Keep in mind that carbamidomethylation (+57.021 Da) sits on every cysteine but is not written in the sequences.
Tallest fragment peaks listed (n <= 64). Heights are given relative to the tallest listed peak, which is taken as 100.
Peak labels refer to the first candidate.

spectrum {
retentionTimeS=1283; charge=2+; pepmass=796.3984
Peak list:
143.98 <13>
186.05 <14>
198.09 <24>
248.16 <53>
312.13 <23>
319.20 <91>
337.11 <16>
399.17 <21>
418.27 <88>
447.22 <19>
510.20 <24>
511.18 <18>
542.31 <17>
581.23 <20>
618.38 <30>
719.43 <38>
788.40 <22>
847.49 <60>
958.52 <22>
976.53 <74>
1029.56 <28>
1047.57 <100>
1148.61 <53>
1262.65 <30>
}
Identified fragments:
248.16	y2
319.20	y3
418.27	y4
618.38	y6
719.43	y7
847.49	y8
976.53	y9
1047.57	y10
1148.61	y11
1262.65	y12
958.52	y9-H2O
1029.56	y10-H2O
198.09	b3-H2O
312.13	b4-H2O
Interpretation: GTGNNTAEQTTVVATK [very high, 99%]
PTMs: none | Elemental formula: C64H110N20O27 | Calculated mass: 1590.7849 Da | Error: -1.7 ppm | Matched intensity: 79% | Cleavages seen: 10 of 15 | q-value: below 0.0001 | From protein: Conserved repeat domain protein (Fjoh_1645, A5FJE8) | Residues: 260-275 | Neutral mass: 1590.782 Da | Order not shown by the fragments: G1-N4, T11-V12, T15-K16

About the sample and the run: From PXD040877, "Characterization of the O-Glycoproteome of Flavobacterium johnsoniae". Sample source (organism): Flavobacterium johnsoniae UW101. Recorded for this sample: strain: UW101; extract: SDS-PAGE gel bands, trypsin digest. Protease used: trypsin. The peptides were measured on Orbitrap Fusion Lumos.